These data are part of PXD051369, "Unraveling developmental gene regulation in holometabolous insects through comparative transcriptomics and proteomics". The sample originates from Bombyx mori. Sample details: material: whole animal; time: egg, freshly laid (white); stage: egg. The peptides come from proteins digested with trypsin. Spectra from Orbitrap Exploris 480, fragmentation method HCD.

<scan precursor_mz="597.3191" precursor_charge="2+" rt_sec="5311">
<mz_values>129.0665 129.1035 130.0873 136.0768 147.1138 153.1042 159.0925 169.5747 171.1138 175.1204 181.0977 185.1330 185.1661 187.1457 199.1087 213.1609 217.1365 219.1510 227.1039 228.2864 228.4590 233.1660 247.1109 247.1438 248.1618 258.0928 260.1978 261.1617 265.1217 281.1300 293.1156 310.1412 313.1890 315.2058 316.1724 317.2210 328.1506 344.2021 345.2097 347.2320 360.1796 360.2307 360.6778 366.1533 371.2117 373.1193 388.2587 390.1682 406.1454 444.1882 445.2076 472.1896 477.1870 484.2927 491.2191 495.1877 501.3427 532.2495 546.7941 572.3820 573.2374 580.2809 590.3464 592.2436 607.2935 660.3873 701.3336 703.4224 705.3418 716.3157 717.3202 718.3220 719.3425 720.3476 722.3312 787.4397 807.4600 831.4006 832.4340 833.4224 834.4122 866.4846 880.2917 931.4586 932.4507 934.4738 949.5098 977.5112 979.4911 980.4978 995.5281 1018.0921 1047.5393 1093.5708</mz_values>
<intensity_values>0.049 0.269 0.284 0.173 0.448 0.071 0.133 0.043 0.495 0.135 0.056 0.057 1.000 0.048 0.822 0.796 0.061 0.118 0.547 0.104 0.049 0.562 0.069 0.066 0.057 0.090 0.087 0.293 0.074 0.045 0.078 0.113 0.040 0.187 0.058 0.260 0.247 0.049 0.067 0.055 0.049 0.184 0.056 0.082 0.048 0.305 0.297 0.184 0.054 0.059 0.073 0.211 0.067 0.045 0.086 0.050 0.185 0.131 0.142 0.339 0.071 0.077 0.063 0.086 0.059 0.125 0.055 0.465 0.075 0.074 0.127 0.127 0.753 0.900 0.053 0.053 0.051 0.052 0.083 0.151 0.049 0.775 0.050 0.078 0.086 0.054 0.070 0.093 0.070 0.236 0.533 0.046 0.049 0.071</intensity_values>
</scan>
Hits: {"TPEYMALAGIK": "99%"}
PTMs: none
Monoisotopic mass: 1192.6162 Da
Mass error: +6.2 ppm
Bond coverage: 10 of 10
Protein: 26S proteasome non-ATPase regulatory subunit 6 (101735567, A0A8R1WN58)
Residues: 9-19
Observed mass: 1192.624 Da
What each peak is: y1 +K = 147.1138, y2 +I = 260.1978, y3 +G = 317.2210, y4 +A = 388.2587, y5 +L = 501.3427, y6 +A = 572.3820, y7 +M = 703.4224, y8 +Y = 866.4846, y9 +E = 995.5281, y10++ +P = 546.7941, b2 +TP = 199.1087, b3 +E = 328.1506, b4 +Y = 491.2191, y1-H2O = 129.1035, y1-NH3 = 130.0873, y9-H2O = 977.5112, b2-H2O = 181.0977, b3-H2O = 310.1412, a2 = 171.1138, int(ALAG) = 313.1890, int(MAL) = 316.1724, int(YMA) = 366.1533, int(PEY) = 390.1682, int(PEYMA) = 592.2436, Imm-Y = 136.0768
Probably co-isolated: VIFIPC[+57.0215]DVTK (2+), giving b2 = 213.1609, y2 = 248.1618, y3 = 347.2320, b3 = 360.2307, y6 = 719.3425, y7 = 832.4340